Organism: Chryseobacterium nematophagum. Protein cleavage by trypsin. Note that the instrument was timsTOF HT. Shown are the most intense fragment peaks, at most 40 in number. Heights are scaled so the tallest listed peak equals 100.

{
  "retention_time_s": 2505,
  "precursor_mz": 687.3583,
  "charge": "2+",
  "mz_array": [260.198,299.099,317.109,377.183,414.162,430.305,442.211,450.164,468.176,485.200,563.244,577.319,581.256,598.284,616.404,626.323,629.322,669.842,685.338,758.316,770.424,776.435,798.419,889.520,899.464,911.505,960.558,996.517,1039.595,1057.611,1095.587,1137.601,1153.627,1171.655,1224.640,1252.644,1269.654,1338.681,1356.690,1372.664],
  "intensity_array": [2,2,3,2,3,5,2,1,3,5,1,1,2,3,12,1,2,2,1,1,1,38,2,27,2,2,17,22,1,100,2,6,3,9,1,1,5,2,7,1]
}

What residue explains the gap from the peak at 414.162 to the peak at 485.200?
The interval measures 71.038 and matches alanine (A), residue mass 71.037.

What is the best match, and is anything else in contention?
{"DSNPALC(cam)SVGLIK": 0.99}

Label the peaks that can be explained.
y2 = 260.20; b3-18 = 299.10; b3 = 317.11; b4 = 414.16; y4 = 430.31; internal-PALC(cam) = 442.21; b5-17 = 468.18; b5 = 485.20; y11-18^2 = 577.32; b6-17 = 581.26; b6 = 598.28; y6 = 616.40; b7 = 758.32; y7 = 776.44; y8 = 889.52; y9 = 960.56; y10-18 = 1039.60; y10 = 1057.61; y11 = 1171.66

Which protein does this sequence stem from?
RHS repeat protein (D1631_08405, A0A3M7TEC9), residues 502 to 514; it is shared, with other genes numbering 2.

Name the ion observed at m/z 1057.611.
The signal at m/z 1057.611 is annotated y10: the last 10 residues (PALCSVGLIK), charge 1+.

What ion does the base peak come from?
At m/z 1057.611: y10, corresponding to the last 10 residues (PALCSVGLIK), charge 1+.

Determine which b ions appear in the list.
b3, b4, b5, b6 and b7.